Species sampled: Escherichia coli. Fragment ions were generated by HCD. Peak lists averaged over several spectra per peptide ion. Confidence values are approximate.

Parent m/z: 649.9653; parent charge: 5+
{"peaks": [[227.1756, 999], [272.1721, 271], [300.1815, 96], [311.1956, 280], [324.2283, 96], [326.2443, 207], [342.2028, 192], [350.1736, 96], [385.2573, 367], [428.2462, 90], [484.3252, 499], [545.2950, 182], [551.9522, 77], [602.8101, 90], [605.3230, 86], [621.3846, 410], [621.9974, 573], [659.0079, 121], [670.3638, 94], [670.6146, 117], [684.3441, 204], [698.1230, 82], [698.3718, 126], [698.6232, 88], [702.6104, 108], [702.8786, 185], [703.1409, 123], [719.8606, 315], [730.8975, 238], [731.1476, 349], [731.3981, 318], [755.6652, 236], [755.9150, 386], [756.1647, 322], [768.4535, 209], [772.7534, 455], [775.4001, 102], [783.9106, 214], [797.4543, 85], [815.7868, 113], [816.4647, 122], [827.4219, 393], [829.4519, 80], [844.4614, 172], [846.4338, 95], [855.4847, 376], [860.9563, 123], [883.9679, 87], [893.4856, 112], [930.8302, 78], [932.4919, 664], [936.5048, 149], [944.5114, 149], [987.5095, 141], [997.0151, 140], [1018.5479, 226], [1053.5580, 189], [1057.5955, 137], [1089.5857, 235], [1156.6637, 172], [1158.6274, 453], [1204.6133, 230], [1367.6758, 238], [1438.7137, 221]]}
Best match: LLVLEFSKPIIEPLSKAYDAYSFHVLPR
P(correct): 99%
Protein: Ubiquinone/menaquinone biosynthesis C-methyltransferase UbiE (ubiE, P0A887)
Location: 166-193
Protein's organism: Escherichia coli
Order taken from the database: S7-K8, P9-I10, P27-R28
Fragment annotation: b2 at 227.1756; y2 at 272.1721; y5 2+ at 311.1956; internal PII at 324.2283; b3 at 326.2443; internal VLE at 342.2028; y3 at 385.2573; y7 2+ at 428.2462; y4 at 484.3252; y9 2+ at 545.2950; y14 3+ at 551.9522; y10 2+ at 602.8101; y5 at 621.3846; y16 3+ at 621.9974; y11 2+ at 684.3441; y12 2+ at 719.8606; y6 at 768.4535; y20 3+ at 772.7534; y13-NH3 2+ at 775.4001; y13 2+ at 783.9106; y14 2+ at 827.4219; y22 3+ at 844.4614; y7 at 855.4847; y15 2+ at 883.9679; y23 3+ at 893.4856; y16 2+ at 932.4919; y24 3+ at 936.5048; y17 2+ at 997.0151; y8 at 1018.5479; y18 2+ at 1053.5580; y9 at 1089.5857; y20 2+ at 1158.6274; y10 at 1204.6133; y11 at 1367.6758; y12 at 1438.7137